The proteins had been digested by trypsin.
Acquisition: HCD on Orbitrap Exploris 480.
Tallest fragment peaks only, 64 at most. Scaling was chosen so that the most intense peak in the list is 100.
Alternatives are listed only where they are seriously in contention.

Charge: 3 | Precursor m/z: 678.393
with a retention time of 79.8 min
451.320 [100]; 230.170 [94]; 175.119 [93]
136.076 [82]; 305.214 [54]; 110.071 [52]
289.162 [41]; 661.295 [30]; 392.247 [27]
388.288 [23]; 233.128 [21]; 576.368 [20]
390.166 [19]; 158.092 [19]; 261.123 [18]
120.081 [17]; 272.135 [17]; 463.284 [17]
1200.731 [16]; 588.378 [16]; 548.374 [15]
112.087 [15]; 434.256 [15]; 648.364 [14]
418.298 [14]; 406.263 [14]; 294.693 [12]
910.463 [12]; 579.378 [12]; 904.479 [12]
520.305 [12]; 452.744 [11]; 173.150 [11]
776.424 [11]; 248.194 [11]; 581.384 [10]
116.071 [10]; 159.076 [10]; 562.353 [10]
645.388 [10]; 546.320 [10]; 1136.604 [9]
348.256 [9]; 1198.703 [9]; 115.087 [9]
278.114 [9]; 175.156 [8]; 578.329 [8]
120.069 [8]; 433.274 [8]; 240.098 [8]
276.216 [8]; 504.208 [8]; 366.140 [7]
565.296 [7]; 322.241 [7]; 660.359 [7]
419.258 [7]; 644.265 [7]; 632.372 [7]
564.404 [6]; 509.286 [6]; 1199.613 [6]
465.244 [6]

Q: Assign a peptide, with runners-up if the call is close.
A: (tmtpro)-SQQQQLVESLHK(tmtpro)
Chance of being right: 0.99

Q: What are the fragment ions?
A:
451.320 → y1
588.378 → y2
294.693 → y2++
392.247 → b1
520.305 → b2
648.364 → b3
776.424 → b4
904.479 → b5
110.071 → Imm-H
305.214 → tag ion